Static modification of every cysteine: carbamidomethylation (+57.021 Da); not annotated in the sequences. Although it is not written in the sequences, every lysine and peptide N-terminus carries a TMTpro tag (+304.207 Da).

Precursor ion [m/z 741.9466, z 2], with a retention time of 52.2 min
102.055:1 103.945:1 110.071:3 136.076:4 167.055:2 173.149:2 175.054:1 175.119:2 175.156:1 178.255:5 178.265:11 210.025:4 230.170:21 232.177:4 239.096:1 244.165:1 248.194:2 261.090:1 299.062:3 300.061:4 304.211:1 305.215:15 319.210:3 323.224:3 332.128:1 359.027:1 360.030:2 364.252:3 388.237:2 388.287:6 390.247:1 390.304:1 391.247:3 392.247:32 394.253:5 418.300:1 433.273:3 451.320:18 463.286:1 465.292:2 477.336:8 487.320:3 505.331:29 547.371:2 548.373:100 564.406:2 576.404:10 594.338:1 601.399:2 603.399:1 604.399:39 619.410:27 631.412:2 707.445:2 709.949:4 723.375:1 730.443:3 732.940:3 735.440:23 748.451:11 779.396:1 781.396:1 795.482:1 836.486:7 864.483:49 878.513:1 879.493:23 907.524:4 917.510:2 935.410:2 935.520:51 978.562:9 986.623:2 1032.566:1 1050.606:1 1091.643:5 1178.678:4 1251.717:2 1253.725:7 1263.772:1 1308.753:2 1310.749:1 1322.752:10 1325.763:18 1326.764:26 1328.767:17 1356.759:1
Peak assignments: 102.055 (imm(E)), 261.090 (internal ME), 305.215 (whole tag), 332.128 (internal MEA), 364.252 (a1), 392.247 (b1), 451.320 (y1), 477.336 (a2), 487.320 (b2-H2O), 505.331 (b2), 548.373 (y2), 576.404 (a3), 601.399 (y3-H2O), 604.399 (b3), 619.410 (y3), 707.445 (a4), 730.443 (y4-H2O), 732.940 (precursor-H2O++), 735.440 (b4), 748.451 (y4), 836.486 (a5), 864.483 (b5), 879.493 (y5), 907.524 (a6), 917.510 (b6-H2O), 935.520 (b6), 978.562 (y6), 1032.566 (b7), 1091.643 (y7)
Peptide: SLVMEAPK, near certain, 99%
Modified residues: only the fixed ones | Monoisotopic mass: 1481.8773 Da | Precursor error: +0.9 ppm | Backbone bonds with an ion: 7 of 7 | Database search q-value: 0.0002 | Observed mass: 1481.879 Da | Residues the ladder does not order: none

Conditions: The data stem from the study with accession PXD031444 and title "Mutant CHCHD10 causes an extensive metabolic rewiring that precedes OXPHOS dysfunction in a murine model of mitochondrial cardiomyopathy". The sample material stems from Mus musculus. Conditions of this sample: material: heart. The sample was digested using trypsin. The measurements used Orbitrap Fusion Lumos as the mass spectrometer and HCD for fragmentation.